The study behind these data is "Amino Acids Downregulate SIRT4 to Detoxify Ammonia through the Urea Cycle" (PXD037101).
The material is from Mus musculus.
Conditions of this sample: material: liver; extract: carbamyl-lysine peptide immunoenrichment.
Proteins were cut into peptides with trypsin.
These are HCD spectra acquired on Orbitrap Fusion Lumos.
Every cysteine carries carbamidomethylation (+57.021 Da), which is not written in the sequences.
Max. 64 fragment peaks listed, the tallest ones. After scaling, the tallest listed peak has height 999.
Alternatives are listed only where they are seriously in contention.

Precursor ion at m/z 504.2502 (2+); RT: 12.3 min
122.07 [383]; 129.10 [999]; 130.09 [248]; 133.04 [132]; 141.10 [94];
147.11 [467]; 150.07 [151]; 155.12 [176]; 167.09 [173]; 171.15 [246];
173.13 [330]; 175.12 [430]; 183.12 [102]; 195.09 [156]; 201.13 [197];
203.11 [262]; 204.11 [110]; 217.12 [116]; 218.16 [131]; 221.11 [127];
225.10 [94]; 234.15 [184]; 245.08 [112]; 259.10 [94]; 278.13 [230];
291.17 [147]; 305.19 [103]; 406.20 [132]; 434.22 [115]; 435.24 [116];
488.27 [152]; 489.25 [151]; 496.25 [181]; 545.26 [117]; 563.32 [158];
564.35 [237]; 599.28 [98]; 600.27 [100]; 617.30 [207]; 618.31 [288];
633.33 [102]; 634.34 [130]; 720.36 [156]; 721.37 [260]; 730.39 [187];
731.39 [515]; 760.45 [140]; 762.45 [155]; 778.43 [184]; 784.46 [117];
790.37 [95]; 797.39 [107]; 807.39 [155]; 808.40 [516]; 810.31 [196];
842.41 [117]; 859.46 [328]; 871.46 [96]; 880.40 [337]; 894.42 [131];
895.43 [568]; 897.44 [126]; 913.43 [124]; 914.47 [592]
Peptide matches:
#1 LSSSAQEASK, probability 90%
Mods: none; Elemental formula: C40H70N12O18; Calculated monoisotopic mass: 1006.4931 Da; Share of listed intensity explained: 26%; Species: Mus musculus; Neutral mass: 1006.486 Da; Residues the ladder does not order: A5-E7
Explained peaks: 129.10 y1-H2O | 130.09 y1-NH3 | 147.11 y1 | 173.13 a2 | 183.12 b2-H2O | 201.13 b2 | 217.12 y2-NH3 | 234.15 y2 | 305.19 y3 | 545.26 y5-NH3 | 633.33 y6 | 720.36 y7 | 790.37 y8-NH3 | 807.39 y8 | 894.42 y9